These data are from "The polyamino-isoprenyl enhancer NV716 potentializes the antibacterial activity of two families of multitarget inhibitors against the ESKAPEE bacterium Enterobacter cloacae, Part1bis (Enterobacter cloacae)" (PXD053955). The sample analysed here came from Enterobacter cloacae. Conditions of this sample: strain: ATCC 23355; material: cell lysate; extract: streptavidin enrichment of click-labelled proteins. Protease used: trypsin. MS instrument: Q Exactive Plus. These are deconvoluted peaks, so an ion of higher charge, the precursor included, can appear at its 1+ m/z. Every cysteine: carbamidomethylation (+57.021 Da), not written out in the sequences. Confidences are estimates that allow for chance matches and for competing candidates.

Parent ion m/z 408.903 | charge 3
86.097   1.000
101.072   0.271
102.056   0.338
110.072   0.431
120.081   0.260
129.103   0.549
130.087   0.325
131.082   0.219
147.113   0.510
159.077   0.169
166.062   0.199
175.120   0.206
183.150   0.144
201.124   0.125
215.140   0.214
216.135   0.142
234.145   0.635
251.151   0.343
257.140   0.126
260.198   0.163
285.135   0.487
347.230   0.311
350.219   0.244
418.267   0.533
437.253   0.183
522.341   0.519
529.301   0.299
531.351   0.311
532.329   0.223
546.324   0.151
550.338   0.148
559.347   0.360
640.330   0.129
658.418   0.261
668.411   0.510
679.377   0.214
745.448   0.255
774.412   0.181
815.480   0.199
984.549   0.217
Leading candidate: VLHSLEQALSK - confident
Modifications: none
Elemental formula: C54H93N15O17
Matched intensity: 62%
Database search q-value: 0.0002
Precursor neutral mass: 1223.687 Da
Stretches of unproven order: V1-H3
Ion assignments:
86.097   1.000 [L/I immonium]
101.072   0.271 [Q immonium]
102.056   0.338 [E immonium]
110.072   0.431 [H immonium]
120.081   0.260 [?]
129.103   0.549 [y(1)-H2O]
130.087   0.325 [y(1)-NH3]
131.082   0.219 [?]
147.113   0.510 [y(1)]
159.077   0.169 [?]
166.062   0.199 [?]
175.120   0.206 [?]
183.150   0.144 [?]
201.124   0.125 [y(4)-NH3²⁺]
215.140   0.214 [?]
216.135   0.142 [y(2)-H2O]
234.145   0.635 [y(2)]
251.151   0.343 [internal LH]
257.140   0.126 [?]
260.198   0.163 [?]
285.135   0.487 [?]
347.230   0.311 [y(3)]
350.219   0.244 [b(3)]
418.267   0.533 [y(4)]
437.253   0.183 [b(4)]
522.341   0.519 [a(5)]
529.301   0.299 [y(5)-NH3]
531.351   0.311 [?]
532.329   0.223 [b(5)-H2O]
546.324   0.151 [y(5)]
550.338   0.148 [b(5)]
559.347   0.360 [?]
640.330   0.129 [?]
658.418   0.261 [?]
668.411   0.510 [?]
679.377   0.214 [b(6)]
745.448   0.255 [?]
774.412   0.181 [?]
815.480   0.199 [?]
984.549   0.217 [?]